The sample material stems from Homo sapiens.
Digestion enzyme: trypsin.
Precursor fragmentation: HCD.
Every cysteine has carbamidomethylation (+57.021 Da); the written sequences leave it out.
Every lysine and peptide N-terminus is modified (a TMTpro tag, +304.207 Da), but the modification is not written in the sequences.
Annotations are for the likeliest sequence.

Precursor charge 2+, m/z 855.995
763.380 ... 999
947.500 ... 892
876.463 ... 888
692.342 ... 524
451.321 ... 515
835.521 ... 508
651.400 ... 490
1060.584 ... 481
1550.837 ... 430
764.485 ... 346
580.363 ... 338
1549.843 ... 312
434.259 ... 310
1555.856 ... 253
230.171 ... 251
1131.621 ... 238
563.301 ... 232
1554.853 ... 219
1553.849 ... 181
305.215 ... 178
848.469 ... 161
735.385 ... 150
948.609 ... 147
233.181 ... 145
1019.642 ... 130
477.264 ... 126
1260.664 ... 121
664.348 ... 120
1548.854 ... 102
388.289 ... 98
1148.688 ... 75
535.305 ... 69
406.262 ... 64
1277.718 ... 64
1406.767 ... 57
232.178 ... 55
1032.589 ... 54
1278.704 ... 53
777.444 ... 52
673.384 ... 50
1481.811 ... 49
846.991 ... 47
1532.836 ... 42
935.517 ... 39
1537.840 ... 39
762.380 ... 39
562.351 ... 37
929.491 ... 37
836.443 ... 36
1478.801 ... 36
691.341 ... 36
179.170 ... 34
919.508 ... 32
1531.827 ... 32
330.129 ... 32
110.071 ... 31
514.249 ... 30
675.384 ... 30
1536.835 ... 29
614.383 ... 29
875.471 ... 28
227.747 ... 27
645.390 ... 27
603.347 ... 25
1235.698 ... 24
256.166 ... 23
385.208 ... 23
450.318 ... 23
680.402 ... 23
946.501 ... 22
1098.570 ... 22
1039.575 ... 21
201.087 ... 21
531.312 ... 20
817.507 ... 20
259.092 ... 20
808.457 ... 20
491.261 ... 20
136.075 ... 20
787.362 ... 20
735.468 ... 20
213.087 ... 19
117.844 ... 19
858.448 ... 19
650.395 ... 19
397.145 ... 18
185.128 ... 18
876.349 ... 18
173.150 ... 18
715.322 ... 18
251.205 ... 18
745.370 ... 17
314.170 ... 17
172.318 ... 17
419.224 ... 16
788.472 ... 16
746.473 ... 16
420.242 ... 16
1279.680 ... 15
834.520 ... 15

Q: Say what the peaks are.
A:
185.128	int AI
201.087	int EA
256.166	int AIA
259.092	int EE
305.215	whole tag
314.170	int EAI
330.129	int EEA
385.208	int EAIA
406.262	a1
434.259	b1
451.321	y1
535.305	a2
562.351	y2-H2O
563.301	b2
580.363	y2
651.400	y3
664.348	a3
692.342	b3
735.385	a4
745.370	b4-H2O
746.473	y4-H2O
763.380	b4
764.485	y4
817.507	y5-H2O
835.521	y5
846.991	p-H2O++
848.469	a5
858.448	b5-H2O
876.463	b5
919.508	a6
929.491	b6-H2O
947.500	b6
948.609	y6
1019.642	y7
1032.589	a7
1060.584	b7
1131.621	b8
1148.688	y8
1260.664	b9
1277.718	y9

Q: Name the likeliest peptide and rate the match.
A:
* EEEAIALAEK	near certain, 99%
Likely also present: GDPVYVYYK (2+, m/z 856.48): b2 477.264, y2 614.383, b4 673.384, y3 777.444, b5 836.443, b6 935.517, y5 1039.575, y7 1235.698